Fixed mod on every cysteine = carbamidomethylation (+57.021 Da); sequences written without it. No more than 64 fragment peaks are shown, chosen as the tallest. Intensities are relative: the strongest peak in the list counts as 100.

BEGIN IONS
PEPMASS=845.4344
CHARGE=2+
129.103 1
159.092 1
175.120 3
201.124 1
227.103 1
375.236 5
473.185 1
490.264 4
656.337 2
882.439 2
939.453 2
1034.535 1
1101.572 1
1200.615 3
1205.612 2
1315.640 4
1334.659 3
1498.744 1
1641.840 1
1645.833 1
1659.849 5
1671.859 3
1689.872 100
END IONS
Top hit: ILEESPAPLLDDVTR with a sodium ion in place of a proton (+21.982 Da); the site is not settled
Assignment confidence: 40%
Other candidates: another sequence or form (confidence 60%)
Matched peaks:
1689.872 precursor
375.236 y3
490.264 y4
1315.640 b12
1200.615 b11
175.120 y1
1334.659 y12

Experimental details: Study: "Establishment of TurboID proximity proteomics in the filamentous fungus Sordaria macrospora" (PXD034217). Sample species: Sordaria macrospora. Sample conditions: material: mycelium; medium: Sordaria Westergaard's medium with 50 nM biotin and 40 mg/L arginine; time: 4 days growth; treatment: biotin boost 10 µM, 30 min; extract: biotin affinity purification (Strep-Tactin). The proteins had been digested by trypsin. Measured on Q Exactive HF. Fragments with a clear isotope pattern were recalculated as singly charged ions.